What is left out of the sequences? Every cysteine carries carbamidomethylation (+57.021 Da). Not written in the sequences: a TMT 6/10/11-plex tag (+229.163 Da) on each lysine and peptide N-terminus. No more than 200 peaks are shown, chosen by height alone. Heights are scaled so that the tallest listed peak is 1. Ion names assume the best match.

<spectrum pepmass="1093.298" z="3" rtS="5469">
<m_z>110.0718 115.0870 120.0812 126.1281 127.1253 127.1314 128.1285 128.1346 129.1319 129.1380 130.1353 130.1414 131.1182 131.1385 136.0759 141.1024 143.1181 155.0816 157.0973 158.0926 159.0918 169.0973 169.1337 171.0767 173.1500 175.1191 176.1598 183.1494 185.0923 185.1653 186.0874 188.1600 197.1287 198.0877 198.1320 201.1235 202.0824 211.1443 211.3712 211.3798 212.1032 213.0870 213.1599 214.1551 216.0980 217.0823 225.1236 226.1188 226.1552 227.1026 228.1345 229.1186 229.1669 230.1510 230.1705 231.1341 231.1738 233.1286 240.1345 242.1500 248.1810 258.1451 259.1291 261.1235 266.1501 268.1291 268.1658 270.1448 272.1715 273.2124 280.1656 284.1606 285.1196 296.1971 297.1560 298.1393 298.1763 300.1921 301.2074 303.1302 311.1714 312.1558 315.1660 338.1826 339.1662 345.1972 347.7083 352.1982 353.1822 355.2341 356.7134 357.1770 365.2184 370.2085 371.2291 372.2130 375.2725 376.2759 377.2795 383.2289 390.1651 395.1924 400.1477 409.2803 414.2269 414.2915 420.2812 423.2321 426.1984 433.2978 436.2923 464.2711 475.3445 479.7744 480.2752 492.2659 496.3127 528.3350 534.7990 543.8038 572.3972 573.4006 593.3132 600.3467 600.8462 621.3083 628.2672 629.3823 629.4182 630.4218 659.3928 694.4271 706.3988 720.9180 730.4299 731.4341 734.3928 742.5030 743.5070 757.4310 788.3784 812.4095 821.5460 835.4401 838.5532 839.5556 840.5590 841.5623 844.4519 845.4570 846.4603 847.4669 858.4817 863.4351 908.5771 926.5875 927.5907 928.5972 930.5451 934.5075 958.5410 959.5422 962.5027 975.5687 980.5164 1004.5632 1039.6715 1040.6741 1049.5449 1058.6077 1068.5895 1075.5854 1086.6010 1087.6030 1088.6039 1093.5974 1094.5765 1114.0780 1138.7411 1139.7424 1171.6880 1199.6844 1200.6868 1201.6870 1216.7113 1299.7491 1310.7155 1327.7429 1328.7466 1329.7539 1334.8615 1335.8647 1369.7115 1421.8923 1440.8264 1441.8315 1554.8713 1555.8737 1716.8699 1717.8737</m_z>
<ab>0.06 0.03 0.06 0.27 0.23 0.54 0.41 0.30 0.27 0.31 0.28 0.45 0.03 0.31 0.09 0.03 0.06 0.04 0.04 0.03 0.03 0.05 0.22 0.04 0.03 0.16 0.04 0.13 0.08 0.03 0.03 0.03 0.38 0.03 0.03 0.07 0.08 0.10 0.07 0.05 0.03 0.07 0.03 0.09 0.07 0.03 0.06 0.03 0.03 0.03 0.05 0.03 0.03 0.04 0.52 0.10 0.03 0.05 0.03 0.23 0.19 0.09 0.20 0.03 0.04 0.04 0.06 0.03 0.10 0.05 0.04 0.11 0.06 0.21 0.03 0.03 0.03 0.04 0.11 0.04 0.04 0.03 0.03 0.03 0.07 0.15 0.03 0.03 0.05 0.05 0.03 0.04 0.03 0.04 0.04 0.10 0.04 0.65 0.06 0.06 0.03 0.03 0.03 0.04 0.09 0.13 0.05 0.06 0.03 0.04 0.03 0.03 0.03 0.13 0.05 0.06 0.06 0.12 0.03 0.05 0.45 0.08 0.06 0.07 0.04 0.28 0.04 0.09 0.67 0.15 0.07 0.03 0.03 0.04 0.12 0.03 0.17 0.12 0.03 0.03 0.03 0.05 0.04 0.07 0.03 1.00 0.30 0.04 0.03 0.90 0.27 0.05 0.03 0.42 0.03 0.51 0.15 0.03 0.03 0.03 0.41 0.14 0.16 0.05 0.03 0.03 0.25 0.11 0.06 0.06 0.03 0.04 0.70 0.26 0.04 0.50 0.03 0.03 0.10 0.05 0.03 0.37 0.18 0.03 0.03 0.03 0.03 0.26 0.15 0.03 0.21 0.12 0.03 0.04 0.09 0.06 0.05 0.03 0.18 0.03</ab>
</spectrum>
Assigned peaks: 376.2759 -> y1 +K, 475.3445 -> y2 +V, 572.3972 -> y3 +P, 629.4182 -> y4 +G, 742.5030 -> y5 +L, 839.5556 -> y6 +P, 420.2812 -> y6++, 926.5875 -> y7 +S, 1039.6715 -> y8 +L, 1138.7411 -> y9 +V, 1334.8615 -> y11 +PV, 1421.8923 -> y12 +S, 301.2074 -> b1 +A, 414.2915 -> b2 +L, 528.3350 -> b3 +N, 629.3823 -> b4 +T, 730.4299 -> b5 +T, 845.4570 -> b6 +D, 958.5410 -> b7 +I, 1086.6010 -> b8 +Q, 1199.6844 -> b9 +I, 1327.7429 -> b10 +Q, 1440.8264 -> b11 +L, 1554.8713 -> b12 +N, 908.5771 -> y7-H2O, 1068.5895 -> b8-H2O, 1310.7155 -> b10-NH3, 273.2124 -> a1, 930.5451 -> a7, 1058.6077 -> a8, 1171.6880 -> a9, 1299.7491 -> a10, 155.0816 -> int GP, 157.0973 -> int SP-CO, 169.1337 -> int PV-CO, 183.1494 -> int PL-CO, 185.0923 -> int SP, 185.1653 -> int VL-CO, 197.1287 -> int PV, 198.0877 -> int NT-H2O, 201.1235 -> int LS, 202.0824 -> int NS, 211.1443 -> int PL, 213.1599 -> int VL, 214.1551 -> int IQ-CO, 216.0980 -> int NT, 217.0823 -> int TD, 228.1345 -> int LN, 229.1186 -> int DI, 242.1500 -> int IQ, 266.1501 -> int SPV-H2O, 268.1658 -> int PLG, 280.1656 -> int LSP-H2O, 284.1606 -> int SPV, 285.1196 -> int SNT-H2O, 296.1971 -> int PVV, 297.1560 -> int LNS-H2O, 298.1763 -> int LSP, 300.1921 -> int VLS, 303.1302 -> int SNT, 315.1660 -> int LNS, 355.2341 -> int IQI, 357.1770 -> int DIQ, 365.2184 -> int PLGP, 370.2085 -> int QIQ, 383.2289 -> int SPVV, 390.1651 -> int SNTS, 409.2803 -> int PVVL, 496.3127 -> int PVVLS, 230.1705 -> whole tag, 126.1281 -> tag reporter, 127.1253 -> tag reporter, 127.1314 -> tag reporter, 128.1285 -> tag reporter, 128.1346 -> tag reporter, 129.1319 -> tag reporter, 129.1380 -> tag reporter, 130.1353 -> tag reporter, 130.1414 -> tag reporter, 131.1385 -> tag reporter, 198.1320 -> int PV isotope, 231.1738 -> whole tag isotope, 377.2795 -> y1 isotope, 573.4006 -> y3 isotope, 630.4218 -> y4 isotope, 731.4341 -> b5 isotope, 743.5070 -> y5 isotope, 840.5590 -> y6 isotope, 841.5623 -> y6 2nd isotope, 846.4603 -> b6 isotope, 847.4669 -> b6 2nd isotope, 927.5907 -> y7 isotope, 928.5972 -> y7 2nd isotope, 959.5422 -> b7 isotope, 1040.6741 -> y8 isotope, 1087.6030 -> b8 isotope, 1088.6039 -> b8 2nd isotope, 1139.7424 -> y9 isotope, 1200.6868 -> b9 isotope, 1201.6870 -> b9 2nd isotope, 1328.7466 -> b10 isotope, 1329.7539 -> b10 2nd isotope, 1335.8647 -> y11 isotope, 1441.8315 -> b11 isotope, 1555.8737 -> b12 isotope
Candidate peptides:
* ALNTTDIQIQLNSNTSPVVLSPLGPVK | 0.99
Modified residues: only the fixed ones | Calculated monoisotopic mass: 3276.8699 Da | Explained intensity: 73% | Observed mass: 3276.872 Da | Order taken from the database: S13-T15, P17-V18

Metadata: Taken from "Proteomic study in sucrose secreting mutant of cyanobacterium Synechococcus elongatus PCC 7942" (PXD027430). This sample is of Synechococcus elongatus PCC 7942 = FACHB-805 origin. Protein digestion was performed with trypsin. Source instrument: Q Exactive HF.